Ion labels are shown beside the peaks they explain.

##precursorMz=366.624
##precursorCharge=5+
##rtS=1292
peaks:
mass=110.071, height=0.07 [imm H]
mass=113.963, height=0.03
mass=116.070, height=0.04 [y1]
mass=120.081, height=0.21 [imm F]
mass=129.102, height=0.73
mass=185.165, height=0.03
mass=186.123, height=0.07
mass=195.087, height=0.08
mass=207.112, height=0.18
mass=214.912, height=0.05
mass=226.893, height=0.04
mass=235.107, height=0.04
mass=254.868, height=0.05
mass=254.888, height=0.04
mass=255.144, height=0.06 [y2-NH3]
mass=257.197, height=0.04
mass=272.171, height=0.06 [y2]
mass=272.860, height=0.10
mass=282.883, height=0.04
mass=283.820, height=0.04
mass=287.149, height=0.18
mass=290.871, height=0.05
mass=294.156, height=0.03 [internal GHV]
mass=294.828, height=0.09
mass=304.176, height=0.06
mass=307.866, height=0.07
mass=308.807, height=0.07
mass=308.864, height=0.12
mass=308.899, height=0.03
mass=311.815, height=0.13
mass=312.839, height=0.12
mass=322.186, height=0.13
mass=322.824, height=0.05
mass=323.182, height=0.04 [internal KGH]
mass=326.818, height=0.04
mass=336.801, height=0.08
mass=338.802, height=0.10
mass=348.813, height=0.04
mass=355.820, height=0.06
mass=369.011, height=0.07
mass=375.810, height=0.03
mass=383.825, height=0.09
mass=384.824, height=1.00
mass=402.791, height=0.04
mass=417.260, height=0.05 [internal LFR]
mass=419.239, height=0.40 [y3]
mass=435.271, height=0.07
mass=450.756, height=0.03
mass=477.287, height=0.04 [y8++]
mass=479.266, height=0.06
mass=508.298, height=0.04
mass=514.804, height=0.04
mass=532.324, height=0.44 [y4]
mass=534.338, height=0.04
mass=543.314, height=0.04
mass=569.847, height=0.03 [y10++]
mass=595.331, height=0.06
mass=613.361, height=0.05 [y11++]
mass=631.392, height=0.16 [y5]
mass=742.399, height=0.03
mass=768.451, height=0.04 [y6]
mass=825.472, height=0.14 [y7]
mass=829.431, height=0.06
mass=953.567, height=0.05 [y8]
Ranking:
* IKKSFSGKKGHVLFRP, 0.99
Monoisotopic mass: 1828.0836 Da | Bond coverage: 10 of 15 | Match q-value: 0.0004 | Source protein: Inter-alpha-trypsin inhibitor heavy chain H1 (ITIH1, P19827) | Residues: 221-236

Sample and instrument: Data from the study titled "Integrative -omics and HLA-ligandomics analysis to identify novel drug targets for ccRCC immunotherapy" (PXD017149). Organism: Homo sapiens. Experimental condition: material: tumor tissue; clinical group: clear cell renal cell carcinoma; extract: HLA class II peptides (Tü39 and L243 immunoprecipitation). Digestion enzyme: none used. Spectra were acquired by HCD fragmentation; the instrument was LTQ Orbitrap.